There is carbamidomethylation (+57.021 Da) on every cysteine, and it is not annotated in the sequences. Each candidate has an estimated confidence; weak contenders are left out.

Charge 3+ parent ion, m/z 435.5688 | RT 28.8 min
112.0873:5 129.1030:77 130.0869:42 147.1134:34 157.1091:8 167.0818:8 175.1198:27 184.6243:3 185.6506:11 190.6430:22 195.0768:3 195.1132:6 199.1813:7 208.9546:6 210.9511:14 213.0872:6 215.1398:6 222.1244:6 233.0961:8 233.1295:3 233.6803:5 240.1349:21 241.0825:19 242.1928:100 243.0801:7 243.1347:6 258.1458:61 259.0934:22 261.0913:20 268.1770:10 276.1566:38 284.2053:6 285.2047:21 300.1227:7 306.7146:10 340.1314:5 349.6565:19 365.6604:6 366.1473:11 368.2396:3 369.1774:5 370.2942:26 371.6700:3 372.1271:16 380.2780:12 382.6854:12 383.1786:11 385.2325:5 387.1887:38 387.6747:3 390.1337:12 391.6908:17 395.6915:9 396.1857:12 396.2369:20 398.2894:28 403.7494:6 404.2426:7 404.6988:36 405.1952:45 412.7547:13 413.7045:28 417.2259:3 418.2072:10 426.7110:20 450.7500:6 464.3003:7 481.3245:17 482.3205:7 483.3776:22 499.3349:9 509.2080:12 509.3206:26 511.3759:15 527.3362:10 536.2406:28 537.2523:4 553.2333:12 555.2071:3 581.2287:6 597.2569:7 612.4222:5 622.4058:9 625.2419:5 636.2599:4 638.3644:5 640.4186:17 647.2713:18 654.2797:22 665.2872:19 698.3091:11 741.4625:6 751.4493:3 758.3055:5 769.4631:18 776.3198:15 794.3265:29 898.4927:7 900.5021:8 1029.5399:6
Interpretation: RKLIEEMEEK
P(correct): 99%
Not ruled out: none close
Modified residues: none
Elemental formula: C55H97N15O19S
Theoretical neutral mass: 1303.6806 Da
Error: +3.0 ppm
Share of listed intensity explained: 48%
Backbone bonds with an ion: 8 of 9
From protein: Kinesin-like protein KIF16B (KIF16B, Q96L93)
Residues: 613-622
Measured neutral mass: 1303.685 Da
Fragment annotation: imm. R-NH3 112.0873, y1-H2O+ 129.1030, y1-NH3+ 130.0869, y1+ 147.1134, b3-H2O++ 190.6430, y2-H2O+ 258.1458, b2-NH3+ 268.1770, y2+ 276.1566, b2+ 285.2047, a3+ 370.2942, int(EEM-H2O) 372.1271, b3-H2O+ 380.2780, b6++ 385.2325, y3-H2O+ 387.1887, int(EEM) 390.1337, b3+ 398.2894, y3+ 405.1952, b7++ 450.7500, a4+ 483.3776, b4+ 511.3759, y4+ 536.2406, a5+ 612.4222, b5-H2O+ 622.4058, b5+ 640.4186, y5-H2O+ 647.2713, y5+ 665.2872, a6+ 741.4625, b6-H2O+ 751.4493, b6+ 769.4631, y6-H2O+ 776.3198, y6+ 794.3265, b7+ 900.5021, b8+ 1029.5399

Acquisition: The biological material was derived from Homo sapiens. Protease for the digest: trypsin. Tandem mass spectra were obtained by HCD.